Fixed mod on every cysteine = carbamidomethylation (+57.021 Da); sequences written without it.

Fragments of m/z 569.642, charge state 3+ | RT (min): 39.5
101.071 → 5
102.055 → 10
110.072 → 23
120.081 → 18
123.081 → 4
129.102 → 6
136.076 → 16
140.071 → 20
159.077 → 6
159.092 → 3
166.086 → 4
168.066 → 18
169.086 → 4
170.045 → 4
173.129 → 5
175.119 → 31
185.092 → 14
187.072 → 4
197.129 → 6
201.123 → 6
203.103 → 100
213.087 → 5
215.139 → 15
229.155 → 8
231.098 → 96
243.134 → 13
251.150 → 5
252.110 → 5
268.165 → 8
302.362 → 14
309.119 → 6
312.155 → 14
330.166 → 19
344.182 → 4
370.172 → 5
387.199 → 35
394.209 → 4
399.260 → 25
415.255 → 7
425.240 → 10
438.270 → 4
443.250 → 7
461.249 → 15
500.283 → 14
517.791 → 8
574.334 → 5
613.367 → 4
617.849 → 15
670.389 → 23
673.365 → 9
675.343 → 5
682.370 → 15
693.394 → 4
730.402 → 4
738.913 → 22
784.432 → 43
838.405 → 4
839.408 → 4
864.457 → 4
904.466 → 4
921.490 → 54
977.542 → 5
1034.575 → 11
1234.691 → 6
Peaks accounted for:
* 175.119 = y1
* 387.199 = y3
* 500.283 = y4
* 613.367 = y5
* 670.389 = y6
* 784.432 = y7
* 921.490 = y8
* 461.249 = y8²⁺
* 1034.575 = y9
* 517.791 = y9²⁺
* 574.334 = y10²⁺
* 1234.691 = y11
* 617.849 = y11²⁺
* 682.370 = y12²⁺
* 738.913 = y13²⁺
* 231.098 = b2
* 344.182 = b3
* 370.172 = y3-NH3
* 904.466 = y8-NH3
* 673.365 = y12-H2O²⁺
* 730.402 = y13-NH3²⁺
* 213.087 = b2-H2O
* 203.103 = a2
* 173.129 = SL-CO internal
* 201.123 = SL internal
* 215.139 = EI-CO internal
* 243.134 = EI internal
* 251.150 = IH internal
* 252.110 = HN internal
* 312.155 = IES-H2O internal
* 330.166 = IES internal
* 443.250 = IESL internal
* 102.055 = imm(E)
* 110.072 = imm(H)
Match: TEIESLIHNGLLPDR
Reliability: 0.99
Modified residues: none
Elemental formula: C74H123N21O25
Explained intensity: 73%
Bond coverage: 12 of 14
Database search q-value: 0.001
Order not shown by the fragments: T1-E2, P13-D14

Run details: The sample material stems from Legionella pneumophila. Digestion was done with trypsin. Instrument: Q Exactive, HCD.